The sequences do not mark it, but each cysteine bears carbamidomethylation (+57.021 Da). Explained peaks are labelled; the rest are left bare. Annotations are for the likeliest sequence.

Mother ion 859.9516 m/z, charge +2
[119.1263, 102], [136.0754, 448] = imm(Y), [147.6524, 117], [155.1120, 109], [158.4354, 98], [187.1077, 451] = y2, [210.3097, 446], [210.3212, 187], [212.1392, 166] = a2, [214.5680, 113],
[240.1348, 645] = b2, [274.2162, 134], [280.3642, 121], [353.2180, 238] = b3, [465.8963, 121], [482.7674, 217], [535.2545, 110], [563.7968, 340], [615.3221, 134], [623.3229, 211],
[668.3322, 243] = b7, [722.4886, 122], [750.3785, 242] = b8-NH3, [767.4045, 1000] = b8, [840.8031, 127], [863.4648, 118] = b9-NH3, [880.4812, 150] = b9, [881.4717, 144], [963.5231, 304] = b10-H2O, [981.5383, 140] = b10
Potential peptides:
1) [Delta:H(2)C(2)]-VNLGSGNVLTYTTSVAP: 0.35

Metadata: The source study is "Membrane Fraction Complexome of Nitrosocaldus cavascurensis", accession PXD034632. Source organism: Candidatus Nitrosocaldus cavascurensis. Experimental condition: material: cell membrane fraction; medium: freshwater medium with 1 mM ammonium chloride and 1 mM pyruvate; setting: bioreactor batch culture at 68 °C, pH 7.0; extract: n-dodecyl-beta-D-maltoside solubilized membrane proteins, blue-native PAGE gel bands. The proteins were cleaved with trypsin. Mass spectrometer used: Q Exactive HF. Fragment m/z values are singly charged equivalents where a charge could be assigned, and as recorded otherwise.